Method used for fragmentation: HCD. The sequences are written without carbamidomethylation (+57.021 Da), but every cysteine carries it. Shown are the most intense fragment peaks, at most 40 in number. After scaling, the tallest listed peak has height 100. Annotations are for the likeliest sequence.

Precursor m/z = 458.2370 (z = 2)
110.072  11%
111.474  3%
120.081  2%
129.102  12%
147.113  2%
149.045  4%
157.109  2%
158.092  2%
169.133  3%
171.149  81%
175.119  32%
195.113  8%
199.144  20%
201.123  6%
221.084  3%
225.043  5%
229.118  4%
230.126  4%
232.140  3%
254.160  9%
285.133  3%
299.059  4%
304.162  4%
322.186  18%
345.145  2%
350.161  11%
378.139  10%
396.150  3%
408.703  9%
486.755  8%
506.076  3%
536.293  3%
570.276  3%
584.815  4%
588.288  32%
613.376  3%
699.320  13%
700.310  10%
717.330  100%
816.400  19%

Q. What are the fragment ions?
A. [(717.330, "y5"), (171.149, "a2"), (175.119, "y1"), (588.288, "y4"), (199.144, "b2"), (816.400, "y6"), (322.186, "y2"), (699.320, "y5-H2O"), (350.161, "y5-H2O²⁺"), (110.072, "imm H"), (700.310, "y5-NH3"), (378.139, "EEH-H2O internal"), (408.703, "y6²⁺"), (201.123, "VE-CO internal"), (229.118, "VE internal"), (285.133, "HF internal"), (570.276, "y4-H2O"), (396.150, "EEH internal"), (120.081, "imm F"), (157.109, "y1-H2O"), (158.092, "y1-NH3")]

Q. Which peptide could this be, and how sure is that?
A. VVEEHFR (almost certain, 99%)